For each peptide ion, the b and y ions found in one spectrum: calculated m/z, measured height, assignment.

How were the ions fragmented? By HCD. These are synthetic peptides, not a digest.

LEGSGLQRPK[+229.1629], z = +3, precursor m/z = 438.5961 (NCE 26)
243.134	100	b2
379.248	20	y4++
435.790	20	y5++
464.301	50	y6++
473.328	20	y2
507.816	50	y7++
536.327	999	y8++
600.849	420	y9++

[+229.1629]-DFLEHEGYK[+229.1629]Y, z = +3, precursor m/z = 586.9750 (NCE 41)
345.197	260	b1
436.229	140	b5++
492.266	519	b2
500.750	50	b6++
513.266	10	y6++
529.261	50	b7++
539.339	180	y2
605.350	529	b3
702.402	80	y3
734.392	999	b4
759.424	360	y4
871.451	50	b5
888.466	200	y5
1000.494	10	b6
1025.525	20	y6
1057.515	10	b7

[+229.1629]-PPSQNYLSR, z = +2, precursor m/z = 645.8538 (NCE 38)
175.119	999	y1
262.151	190	y2
327.223	120	b1
375.235	110	y3
482.746	30	y8++
511.308	180	b3
538.298	160	y4
639.366	400	b4
652.341	100	y5
753.409	919	b5
780.400	70	y6
867.432	140	y7
916.473	450	b6
964.485	779	y8
1029.557	160	b7

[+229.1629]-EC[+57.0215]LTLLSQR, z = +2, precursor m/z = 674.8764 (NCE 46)
175.119	949	y1
303.178	150	y2
359.213	549	b1
390.210	160	y3
503.294	90	y4
519.243	999	b2
616.378	70	y5
632.328	569	b3
717.425	80	y6
733.375	749	b4
830.509	50	y7
846.459	180	b5
959.543	20	b6
990.540	80	y8

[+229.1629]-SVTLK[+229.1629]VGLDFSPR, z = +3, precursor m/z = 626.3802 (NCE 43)
175.119	420	y1
272.172	180	y2
317.202	290	b1
359.204	90	y3
416.271	200	b2
494.334	380	b5++
506.272	999	y4
517.318	210	b3
543.868	170	b6++
572.379	200	b7++
621.299	70	y5
624.369	50	y9++
628.921	90	b8++
630.402	150	b4
680.911	30	y10++
686.434	679	b9++
731.435	60	y11++
759.968	40	b10++
780.969	30	y12++
791.405	140	y7
803.484	40	b11++
890.473	100	y8

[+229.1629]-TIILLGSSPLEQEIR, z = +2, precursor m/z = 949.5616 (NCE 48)
175.119	350	y1
288.203	320	y2
331.218	999	b1
417.246	30	y3
444.302	769	b2
545.304	140	y4
557.386	529	b3
670.470	310	b4
674.347	20	y5
783.554	70	b5
840.576	50	b6
884.484	70	y7
927.608	30	b7
971.516	20	y8
1014.640	10	b8
1058.548	10	y9
1115.569	40	y10
1228.653	40	y11
1341.737	30	y12
1454.821	20	y13

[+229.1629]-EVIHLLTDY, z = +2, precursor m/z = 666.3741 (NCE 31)
182.081	30	y1
297.108	50	y2
354.716	999	b4++
359.213	20	b1
398.156	40	y3
411.258	599	b5++
458.281	70	b2
467.800	210	b6++
511.240	20	y4
518.324	80	b7++
571.365	390	b3
575.837	380	b8++
708.424	410	b4
761.383	20	y6
821.508	150	b5
934.592	50	b6

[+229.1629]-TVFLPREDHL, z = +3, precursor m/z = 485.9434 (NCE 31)
132.102	140	y1
269.161	50	y2
331.218	60	b1
383.696	40	y6++
384.188	20	y3
430.286	519	b2
472.300	40	b6++
536.821	30	b7++
577.355	330	b3
594.335	999	b8++
662.864	410	b9++
690.439	60	b4
766.384	140	y6
879.468	20	y7

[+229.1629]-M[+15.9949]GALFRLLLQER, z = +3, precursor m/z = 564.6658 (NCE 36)
175.119	799	y1
432.220	100	y3
545.304	300	y4
618.348	100	b4
629.885	100	y10++
630.889	100	b9++
658.388	999	y5
771.472	400	y6

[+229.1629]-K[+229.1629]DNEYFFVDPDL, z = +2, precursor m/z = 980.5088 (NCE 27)
247.129	20	y2
344.182	250	y3
459.209	100	y4
628.340	120	b6++
701.874	240	b7++
705.345	10	y6
751.408	220	b8++
808.922	999	b9++
857.448	10	b10++
914.962	90	b11++
945.541	10	b4
1108.604	20	b5
1255.672	20	b6
1402.741	20	b7
1501.809	20	b8
1616.836	30	b9

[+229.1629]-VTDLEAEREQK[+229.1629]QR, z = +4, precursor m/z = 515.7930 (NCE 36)
175.119	200	y1
303.178	20	y2
329.239	80	b1
330.721	20	y3++
358.551	130	y6+++
394.751	90	y4++
425.244	440	y8+++
430.286	60	b2
459.272	80	y5++
468.258	10	y9+++
505.953	989	y10+++
537.323	20	y6++
544.295	40	y11+++
545.313	999	b3
572.314	40	b8++
577.978	100	y12+++
586.665	50	b11+++
601.844	10	y7++
629.351	440	b12+++
636.835	20	b9++
637.362	80	y8++
658.397	210	b4
701.884	40	y9++
758.426	30	y10++
787.440	140	b5
815.939	30	y11++
858.477	50	b6
866.463	130	y12++
987.520	10	b7